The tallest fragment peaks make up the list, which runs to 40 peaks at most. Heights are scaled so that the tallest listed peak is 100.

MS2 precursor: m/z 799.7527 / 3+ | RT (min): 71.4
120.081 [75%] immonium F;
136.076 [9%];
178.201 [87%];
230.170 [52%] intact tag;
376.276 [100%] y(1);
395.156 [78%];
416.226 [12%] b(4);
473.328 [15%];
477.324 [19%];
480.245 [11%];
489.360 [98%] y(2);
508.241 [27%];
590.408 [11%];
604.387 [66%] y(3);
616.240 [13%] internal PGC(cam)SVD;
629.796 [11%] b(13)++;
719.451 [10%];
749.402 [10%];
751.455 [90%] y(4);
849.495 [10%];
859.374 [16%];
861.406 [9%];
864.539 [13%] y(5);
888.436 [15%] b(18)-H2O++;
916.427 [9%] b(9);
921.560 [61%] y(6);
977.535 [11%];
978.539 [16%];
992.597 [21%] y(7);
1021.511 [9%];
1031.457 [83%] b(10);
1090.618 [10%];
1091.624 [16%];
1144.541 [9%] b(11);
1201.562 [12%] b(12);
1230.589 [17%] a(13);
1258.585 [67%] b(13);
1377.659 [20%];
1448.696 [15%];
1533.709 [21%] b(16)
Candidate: ATSRPGC(cam)SVDLGGFAGLFDLK(tmt)
Conf.: very strong, 99%
Modifications: carbamidomethylation on C7 and a TMT 6/10/11-plex tag on K21 | Formula: C103[13C]4H170N27[15N]O32S | Calculated mass: 2396.2361 Da | Intensity explained: 67% | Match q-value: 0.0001 | Protein match: Trifunctional purine biosynthetic protein adenosine-3 (Gart, Q64737) | Residues: 460-480

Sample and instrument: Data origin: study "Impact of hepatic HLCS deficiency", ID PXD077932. The sample derives from Mus musculus. Sample details: run type: fraction series; material: liver; genotype: Hlcs floxed; time: 24 h fasted; tmt mix: eGFP-injected control and iCre-injected Hlcs liver knockout; fraction: 8. Cleavage enzyme: trypsin. Fragment spectra were generated by HCD and measured on Orbitrap Fusion Lumos.